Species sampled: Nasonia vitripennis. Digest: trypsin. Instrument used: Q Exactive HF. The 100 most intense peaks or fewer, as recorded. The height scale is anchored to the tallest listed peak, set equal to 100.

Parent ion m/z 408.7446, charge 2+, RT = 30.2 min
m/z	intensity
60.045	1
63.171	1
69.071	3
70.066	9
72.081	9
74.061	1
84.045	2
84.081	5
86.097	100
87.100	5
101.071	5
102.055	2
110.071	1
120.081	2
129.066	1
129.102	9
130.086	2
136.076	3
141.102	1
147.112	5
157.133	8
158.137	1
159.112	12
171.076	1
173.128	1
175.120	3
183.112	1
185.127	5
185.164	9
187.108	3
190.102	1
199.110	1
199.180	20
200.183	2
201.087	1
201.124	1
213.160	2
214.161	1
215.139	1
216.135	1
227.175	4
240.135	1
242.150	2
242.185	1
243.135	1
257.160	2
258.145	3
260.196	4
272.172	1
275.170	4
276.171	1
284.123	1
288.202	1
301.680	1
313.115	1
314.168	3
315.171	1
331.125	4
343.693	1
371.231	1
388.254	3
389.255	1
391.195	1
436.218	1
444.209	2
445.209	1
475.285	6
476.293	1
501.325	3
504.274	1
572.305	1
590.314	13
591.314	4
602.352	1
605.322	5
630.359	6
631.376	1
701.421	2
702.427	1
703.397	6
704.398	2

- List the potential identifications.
  1. ILDSQLK - secure, 99%

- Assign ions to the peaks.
  imm(S)	60.045
imm(Q-NH3)	84.045
imm(K-NH3)	84.081
imm(L/I)	86.097
imm(L/I)+i	87.100
imm(Q)	101.071
y_1-H2O	129.102
y_1-NH3	130.086
y_1	147.112
a_2	199.180
a_2+i	200.183
b_2	227.175
internal QL	242.150
y_2-H2O	242.185
y_2	260.196
internal DSQ-H2O	313.115
internal DSQ	331.125
y_3-NH3	371.231
y_3	388.254
y_3+i	389.255
internal LDSQ	444.209
internal LDSQ+i	445.209
y_4	475.285
y_4+i	476.293
y_5-H2O	572.305
y_5	590.314
y_5+i	591.314
y_6	703.397
y_6+i	704.398

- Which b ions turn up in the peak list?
  b2.

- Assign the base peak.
  The signal at m/z 86.097 corresponds to imm(L/I), namely the immonium ion of leucine or isoleucine.

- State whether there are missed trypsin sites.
  It has none.